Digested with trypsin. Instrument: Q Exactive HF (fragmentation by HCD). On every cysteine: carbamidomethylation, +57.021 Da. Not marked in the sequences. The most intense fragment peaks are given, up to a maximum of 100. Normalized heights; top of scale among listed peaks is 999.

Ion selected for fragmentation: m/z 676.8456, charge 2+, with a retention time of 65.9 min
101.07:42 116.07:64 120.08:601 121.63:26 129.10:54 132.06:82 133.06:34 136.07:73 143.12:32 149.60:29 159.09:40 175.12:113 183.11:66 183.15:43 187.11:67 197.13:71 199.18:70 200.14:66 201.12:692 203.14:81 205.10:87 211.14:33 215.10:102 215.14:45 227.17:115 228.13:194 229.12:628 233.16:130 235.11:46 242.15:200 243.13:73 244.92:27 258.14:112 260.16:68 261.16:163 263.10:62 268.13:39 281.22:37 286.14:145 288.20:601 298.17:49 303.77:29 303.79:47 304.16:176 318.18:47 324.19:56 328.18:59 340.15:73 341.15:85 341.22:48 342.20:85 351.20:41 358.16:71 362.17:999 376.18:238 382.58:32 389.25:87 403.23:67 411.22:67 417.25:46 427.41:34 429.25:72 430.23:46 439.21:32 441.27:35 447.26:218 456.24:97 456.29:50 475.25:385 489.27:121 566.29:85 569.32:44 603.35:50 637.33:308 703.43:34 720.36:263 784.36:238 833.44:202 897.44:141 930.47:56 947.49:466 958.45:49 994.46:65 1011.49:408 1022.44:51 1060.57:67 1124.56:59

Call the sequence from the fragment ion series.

The precursor, m/z 676.8456 with charge state 2+, has neutral mass 1351.677 Da.

y ladder (C-terminus first), start = water + proton (19.018):
y1 175.12: +156.10 = R
y2 288.20: +113.08 = L/I
y3 403.23: +115.03 = D
y4 566.29: +163.06 = Y
y5 637.33: +71.04 = A
y6 784.36: +147.03 = M(+15.99)
y7 897.44: +113.08 = L/I
y8 1011.49: +114.05 = N
y9 1124.56: +113.07 = L/I
Whole peptide (MH+) minus the last y ion: 228.12 = possibly D + L/I, or E + V

The b ladder begins at 1.007 (a proton) and is read from the N-terminus:
b2 229.12: +228.11 = possibly D + L/I, or E + V, or M + P
b3 342.20: +113.08 = L/I
b4 456.24: +114.04 = N
b5 569.32: +113.08 = L/I

Partial sequence: {228.11}LNLM(ox)AYDLR. Read L as L or I.

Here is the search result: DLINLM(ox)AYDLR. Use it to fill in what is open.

228.11 = DL (calculated 228.111)
The whole peptide comes to 1351.681 Da, against 1351.677 measured.

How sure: 99%
Ion assignments: 201.12 = a2, 229.12 = b2, 288.20 = y2, 947.49 = y8-CH4SO, 1011.49 = y8, 637.33 = y5, 720.36 = y6-CH4SO, 784.36 = y6, 833.44 = y7-CH4SO, 897.44 = y7, 175.12 = y1, 456.24 = b4, 342.20 = b3, 566.29 = y4, 136.07 = Imm-Y, 403.23 = y3, 1060.57 = y9-CH4SO, 994.46 = y8-NH3, 1124.56 = y9, 324.19 = b3-H2O, 341.22 = LIN internal, 569.32 = b5, 439.21 = b4-NH3